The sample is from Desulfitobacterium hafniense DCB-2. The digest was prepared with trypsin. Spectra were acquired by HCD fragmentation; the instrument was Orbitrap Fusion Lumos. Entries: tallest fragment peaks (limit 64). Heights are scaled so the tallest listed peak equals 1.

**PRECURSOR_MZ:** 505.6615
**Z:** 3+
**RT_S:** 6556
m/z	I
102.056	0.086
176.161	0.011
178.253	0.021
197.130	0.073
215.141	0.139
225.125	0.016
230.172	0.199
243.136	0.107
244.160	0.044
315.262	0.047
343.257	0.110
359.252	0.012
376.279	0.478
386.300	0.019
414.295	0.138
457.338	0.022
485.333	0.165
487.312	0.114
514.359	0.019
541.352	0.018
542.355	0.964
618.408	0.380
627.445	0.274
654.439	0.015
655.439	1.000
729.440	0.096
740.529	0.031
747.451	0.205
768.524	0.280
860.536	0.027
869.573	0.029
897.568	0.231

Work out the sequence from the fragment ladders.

The precursor is at m/z 505.6615, its charge is 3+, and its neutral mass is 1513.963 Da.

We read the y series from the C-terminus, starting from water plus a proton (19.018):
y1 376.279: +357.261 = K(+229.16)
y3 618.408: +242.129 = a gap that may be E + L/I (this step gives no order)
y4 747.451: +129.043 = a gap consistent with E
y5 860.536: +113.085 = L/I
End of the y ladder to MH+: 654.43 = a gap (residues unknown)

b ladder (N-terminus first), start = proton (1.007):
b1 343.257: +342.250 = L/I with the terminal +229.16
b2 414.295: +71.038 = A
b3 485.333: +71.038 = A
b4 542.355: +57.022 = G
b5 655.439: +113.084 = L/I
b6 768.524: +113.085 = L/I
b7 897.568: +129.044 = a gap consistent with E
Last b -> MH+ - H2O (whole peptide): 599.39 = a gap (residues unknown)

Result: (tmt)-LAAGLL<gap 129.044><gap 242.129>K(tmt), incomplete where a mass is shown. Leu and Ile weigh the same, so both are written L.

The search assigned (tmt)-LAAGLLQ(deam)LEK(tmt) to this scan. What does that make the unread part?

Q(deam) accounts for the 129.044 gap (calc. 129.043).
LE accounts for the 242.129 gap (calc. 242.127).
The whole peptide comes to 1513.949 Da, against 1513.963 measured.

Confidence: 0.99
Peak assignments:
102.056	imm E
215.141	int LQ(deam)-28
230.172	intact tag
243.136	int LQ(deam)
244.160	y2-18^2
315.262	a1
343.257	b1
359.252	y1-17
376.279	y1
386.300	a2
414.295	b2
457.338	a3
485.333	b3
487.312	y6^2
514.359	a4
542.355	b4
618.408	y3
627.445	a5
655.439	b5
729.440	y4-18
740.529	a6
747.451	y4
768.524	b6
860.536	y5
869.573	a7
897.568	b7